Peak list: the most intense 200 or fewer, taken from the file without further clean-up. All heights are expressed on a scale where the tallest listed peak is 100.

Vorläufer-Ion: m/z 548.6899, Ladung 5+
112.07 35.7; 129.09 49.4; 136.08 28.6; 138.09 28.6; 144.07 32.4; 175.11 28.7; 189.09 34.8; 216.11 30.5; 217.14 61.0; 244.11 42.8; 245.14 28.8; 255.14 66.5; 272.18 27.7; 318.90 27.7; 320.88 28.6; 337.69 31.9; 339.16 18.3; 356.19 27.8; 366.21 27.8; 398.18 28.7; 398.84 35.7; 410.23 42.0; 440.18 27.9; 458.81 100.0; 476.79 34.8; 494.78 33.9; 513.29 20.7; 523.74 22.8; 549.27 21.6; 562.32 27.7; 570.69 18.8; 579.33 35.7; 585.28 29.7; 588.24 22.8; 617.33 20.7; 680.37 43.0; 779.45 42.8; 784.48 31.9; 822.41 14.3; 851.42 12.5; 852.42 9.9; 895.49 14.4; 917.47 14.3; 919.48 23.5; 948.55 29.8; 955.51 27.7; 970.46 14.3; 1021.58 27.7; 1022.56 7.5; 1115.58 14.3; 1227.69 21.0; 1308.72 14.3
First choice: MLAGLENVTDGAIFIGDKDVTHVAPR
Certainty: 0.60
Fragment annotation: 175.11 is y(1), 579.33 is y(5), 680.37 is y(6), 779.45 is y(7), 1022.56 is y(9), 245.14 is b(2), 255.14 is y(2)-NH3, 562.32 is y(5)-NH3, 217.14 is a(2)

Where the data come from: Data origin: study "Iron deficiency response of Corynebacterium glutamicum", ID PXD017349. The sample comes from Corynebacterium glutamicum ATCC 13032. Recorded for this sample: strain: ATCC 13032; genotype: wild type; material: cells; medium: glucose minimal medium; time: late exponential phase; treatment: regular iron; dose: 36 µM iron. Digestion was done with trypsin. Which instrument? TripleTOF 6600.